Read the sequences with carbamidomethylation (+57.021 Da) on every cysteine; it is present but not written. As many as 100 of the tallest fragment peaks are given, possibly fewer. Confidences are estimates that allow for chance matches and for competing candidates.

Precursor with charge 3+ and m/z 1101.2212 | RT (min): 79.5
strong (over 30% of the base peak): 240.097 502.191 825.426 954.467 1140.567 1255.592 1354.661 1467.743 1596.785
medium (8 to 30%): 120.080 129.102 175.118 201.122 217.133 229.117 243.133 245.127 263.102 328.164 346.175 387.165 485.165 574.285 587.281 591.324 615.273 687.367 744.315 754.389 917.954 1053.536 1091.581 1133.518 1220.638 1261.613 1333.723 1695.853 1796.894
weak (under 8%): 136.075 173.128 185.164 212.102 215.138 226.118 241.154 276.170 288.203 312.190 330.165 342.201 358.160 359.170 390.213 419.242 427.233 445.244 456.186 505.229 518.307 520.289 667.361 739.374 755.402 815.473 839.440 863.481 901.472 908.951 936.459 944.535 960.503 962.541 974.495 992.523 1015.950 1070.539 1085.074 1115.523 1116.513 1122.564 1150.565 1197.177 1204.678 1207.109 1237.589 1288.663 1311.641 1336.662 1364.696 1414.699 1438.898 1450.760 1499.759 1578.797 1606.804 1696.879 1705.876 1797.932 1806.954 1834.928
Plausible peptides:
* (pyro)-QQFDLENKFKPFTVEIVDSVEAYATMLR (99%)
Explained intensity: 80% | Source protein: Phosphoglucomutase-1 (PGM1, P36871) | Location: 173-200 | Measured neutral mass: 3300.642 Da | Residues the ladder does not order: Q1-Q2, N7-F9, P11-F12
Fragment ions: 120.080 is imm F | 136.075 is imm Y | 173.128 is internal-TV-CO | 175.118 is y1 | 201.122 is internal-TV | 212.102 is a2 | 215.138 is internal-LE-CO | 217.133 is internal-PF-CO | 229.117 is internal-DL | 240.097 is b2 | 243.133 is internal-LE | 245.127 is internal-PF | 263.102 is internal-FD | 276.170 is internal-KF | 288.203 is y2 | 328.164 is internal-PFT-H2O | 330.165 is internal-TVE | 342.201 is internal-VEI | 346.175 is internal-PFT | 358.160 is internal-DLE | 359.170 is a3 | 387.165 is b3 | 390.213 is internal-NKF | 419.242 is y3 | 445.244 is internal-PFTV | 485.165 is b4-NH3 | 502.191 is b4 | 505.229 is internal-FDLE | 518.307 is internal-NKFK | 520.289 is y4 | 574.285 is internal-PFTVE | 587.281 is a5 | 591.324 is y5 | 615.273 is b5 | 687.367 is internal-PFTVEI | 744.315 is b6 | 754.389 is y6 | 825.426 is y7 | 908.951 is b15-H2O++ | 917.954 is b15++ | 936.459 is y8-H2O | 954.467 is y8 | 974.495 is b16++ | 1053.536 is y9 | 1122.564 is y10-H2O | 1133.518 is b9 | 1140.567 is y10 | 1237.589 is y11-H2O | 1255.592 is y11 | 1261.613 is b10 | 1336.662 is y12-H2O | 1354.661 is y12 | 1467.743 is y13 | 1596.785 is y14 | 1695.853 is y15 | 1796.894 is y16

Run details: organism=Homo sapiens. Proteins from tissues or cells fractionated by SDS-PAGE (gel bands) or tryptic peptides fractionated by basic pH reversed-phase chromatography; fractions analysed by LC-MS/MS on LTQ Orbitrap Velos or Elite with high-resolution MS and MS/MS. Recorded for this sample: clinical group: histologically normal; time: fetal; material: heart; extract: basic reversed-phase peptide fractionation; method: basic reversed-phase fractionation, LTQ Orbitrap Elite; fraction: 17. Digestion was done with trypsin. Fragmentation: HCD.